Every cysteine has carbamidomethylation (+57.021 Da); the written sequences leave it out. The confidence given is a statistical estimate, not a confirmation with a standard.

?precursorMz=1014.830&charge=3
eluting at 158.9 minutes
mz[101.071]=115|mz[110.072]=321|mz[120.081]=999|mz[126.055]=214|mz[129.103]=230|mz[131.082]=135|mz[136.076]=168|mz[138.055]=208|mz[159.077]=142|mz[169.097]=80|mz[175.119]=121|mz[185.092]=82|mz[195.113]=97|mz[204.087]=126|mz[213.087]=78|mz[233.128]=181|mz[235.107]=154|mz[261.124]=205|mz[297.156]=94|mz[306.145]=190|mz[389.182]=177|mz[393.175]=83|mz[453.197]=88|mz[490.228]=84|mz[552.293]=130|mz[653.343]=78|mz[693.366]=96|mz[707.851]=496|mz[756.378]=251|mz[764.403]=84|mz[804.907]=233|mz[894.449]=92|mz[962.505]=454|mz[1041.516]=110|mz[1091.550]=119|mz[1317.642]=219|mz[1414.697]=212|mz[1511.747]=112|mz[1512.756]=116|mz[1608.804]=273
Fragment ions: 101.07 [imm. Q], 110.07 [imm. H], 120.08 [imm. F], 131.08 [a(2)], 136.08 [imm. Y], 159.08 [b(2)], 175.12 [y(1)], 185.09 [SP internal], 195.11 [PP internal], 233.13 [PY-28 internal], 235.11 [FS internal], 261.12 [PY internal], 306.15 [b(3)], 389.18 [PYQ internal], 393.18 [b(4)], 453.20 [PPEE internal], 490.23 [b(5)], 552.29 [PVAHF internal], 693.37 [y(7)], 707.85 [y(14)^2], 756.38 [y(15)^2], 764.40 [y(8)], 804.91 [y(16)^2], 962.51 [y(10)], 1091.55 [y(11)], 1317.64 [y(13)], 1414.70 [y(14)], 1511.75 [y(15)], 1512.76 [y(15) M+1], 1608.80 [y(16)]
Peptide call: SAFSPYQTPVAHFPPPPEEPTATAAFGAR selected as M+1 [85%] or SAFSPYQ(deam)TPVAHFPPPPEEPTATAAFGAR [5%]
The 1 Da shift has two readings: isotope or deamidation.
Modifications: none; Calculated monoisotopic mass: 3040.4719 Da; Matched intensity: 82%; Backbone bonds with an ion: 13 of 28; From protein: Histone-lysine N-methyltransferase SETD1B (SETD1B, Q9UPS6); Protein positions: 395-423

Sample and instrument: The sample material stems from Homo sapiens. The sample: material: peripheral blood mononuclear cells; treatment: inflammatory stimulation; extract: nuclear proteins; method: Q Exactive LC-MS/MS. The protease here was trypsin. MS/MS fragmentation: HCD.